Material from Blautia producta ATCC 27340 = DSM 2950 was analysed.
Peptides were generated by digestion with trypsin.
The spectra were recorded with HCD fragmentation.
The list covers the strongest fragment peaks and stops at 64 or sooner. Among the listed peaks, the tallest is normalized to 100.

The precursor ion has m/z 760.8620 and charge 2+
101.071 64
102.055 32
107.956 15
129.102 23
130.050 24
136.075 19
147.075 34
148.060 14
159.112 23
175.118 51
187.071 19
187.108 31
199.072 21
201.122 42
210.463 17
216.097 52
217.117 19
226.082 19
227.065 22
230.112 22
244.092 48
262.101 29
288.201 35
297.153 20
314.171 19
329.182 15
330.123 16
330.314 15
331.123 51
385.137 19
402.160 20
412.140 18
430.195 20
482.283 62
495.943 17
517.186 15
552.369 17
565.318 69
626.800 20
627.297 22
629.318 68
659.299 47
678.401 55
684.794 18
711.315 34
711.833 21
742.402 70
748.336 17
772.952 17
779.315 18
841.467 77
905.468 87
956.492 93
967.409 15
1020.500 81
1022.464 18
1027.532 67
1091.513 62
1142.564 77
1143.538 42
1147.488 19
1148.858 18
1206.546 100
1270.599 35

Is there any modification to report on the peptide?
Yes. Reportable: oxidation on M9.

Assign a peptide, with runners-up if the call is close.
{"VSQDADYIM(ox)GHLR": "high"}

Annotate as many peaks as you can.
101.07 imm(Q)
136.08 imm(Y)
159.11 a2
175.12 y1
187.11 b2
288.20 y2
297.15 b3-H2O
331.12 SQD internal
402.16 SQDA internal
430.20 b4
482.28 y4
565.32 y5-CH4SO
629.32 y5
659.30 y11-NH3 2+
678.40 y6-CH4SO
711.32 y12 2+
742.40 y6
779.32 b7
841.47 y7-CH4SO
905.47 y7
956.49 y8-CH4SO
1020.50 y8
1027.53 y9-CH4SO
1091.51 y9
1142.56 y10-CH4SO
1206.55 y10

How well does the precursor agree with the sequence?
The calculated m/z equals 760.8617; accordingly, the error equals +0.3 ppm.